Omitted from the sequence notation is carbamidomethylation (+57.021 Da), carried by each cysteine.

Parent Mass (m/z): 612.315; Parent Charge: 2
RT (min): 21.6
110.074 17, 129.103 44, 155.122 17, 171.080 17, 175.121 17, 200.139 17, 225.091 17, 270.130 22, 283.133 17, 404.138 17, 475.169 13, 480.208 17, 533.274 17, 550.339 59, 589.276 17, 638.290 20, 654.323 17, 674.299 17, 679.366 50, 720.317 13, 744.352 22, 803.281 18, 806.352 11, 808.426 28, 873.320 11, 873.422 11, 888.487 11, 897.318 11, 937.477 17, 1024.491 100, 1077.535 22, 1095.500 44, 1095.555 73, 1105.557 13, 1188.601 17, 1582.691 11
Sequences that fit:
1) KASEEEYVIR	high, 99%
Mods: none; Chemical formula: C53H86N14O19; Calculated mass: 1222.6194 Da; Cleavages seen: 6 of 9; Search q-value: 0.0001; Protein match: Rho guanine nucleotide exchange factor 6 (Arhgef6, Q8K4I3); Measured neutral mass: 1222.615 Da
What each peak is:
- 175.12: y1
- 200.14: b2
- 475.17: SEEE internal
- 550.34: y4
- 674.30: b6
- 679.37: y5
- 808.43: y6
- 937.48: y7
- 1024.49: y8
- 1077.54: y9-18

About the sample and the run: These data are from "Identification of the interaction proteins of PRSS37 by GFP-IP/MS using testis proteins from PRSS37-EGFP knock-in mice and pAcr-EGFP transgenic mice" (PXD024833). Species sampled: Mus musculus. Recorded for this sample: material: testis; genotype: PRSS37-EGFP knock-in heterozygous; extract: anti-GFP immunoprecipitation. The digestion used trypsin. The spectra were recorded on TripleTOF 5600.